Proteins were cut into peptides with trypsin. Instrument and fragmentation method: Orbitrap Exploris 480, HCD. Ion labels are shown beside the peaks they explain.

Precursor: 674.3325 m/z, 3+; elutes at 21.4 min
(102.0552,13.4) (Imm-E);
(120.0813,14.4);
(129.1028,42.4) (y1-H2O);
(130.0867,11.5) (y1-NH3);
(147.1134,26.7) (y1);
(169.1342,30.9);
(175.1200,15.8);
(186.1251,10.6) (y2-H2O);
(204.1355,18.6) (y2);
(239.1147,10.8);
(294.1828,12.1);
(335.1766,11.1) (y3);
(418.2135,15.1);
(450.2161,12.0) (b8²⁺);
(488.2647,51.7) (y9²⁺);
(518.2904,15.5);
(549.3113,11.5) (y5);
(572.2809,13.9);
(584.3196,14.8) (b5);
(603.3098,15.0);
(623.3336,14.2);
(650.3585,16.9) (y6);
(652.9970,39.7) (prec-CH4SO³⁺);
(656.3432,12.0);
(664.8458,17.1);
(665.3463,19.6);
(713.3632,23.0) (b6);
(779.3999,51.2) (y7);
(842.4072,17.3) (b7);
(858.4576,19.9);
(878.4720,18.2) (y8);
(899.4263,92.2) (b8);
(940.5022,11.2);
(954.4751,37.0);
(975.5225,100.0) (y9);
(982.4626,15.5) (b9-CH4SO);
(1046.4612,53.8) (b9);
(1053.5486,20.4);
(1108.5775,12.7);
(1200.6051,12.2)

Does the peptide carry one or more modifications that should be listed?
Yes. To be listed: oxidation on M9.

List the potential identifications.
#1 ARLNEEEGM(+15.99)PVETTLMGK | firm, 99%

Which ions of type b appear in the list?
b5, b6, b7, b8 and b9.

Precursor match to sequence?
The calculated value is m/z 674.3275, and the resulting error is +7.5 ppm.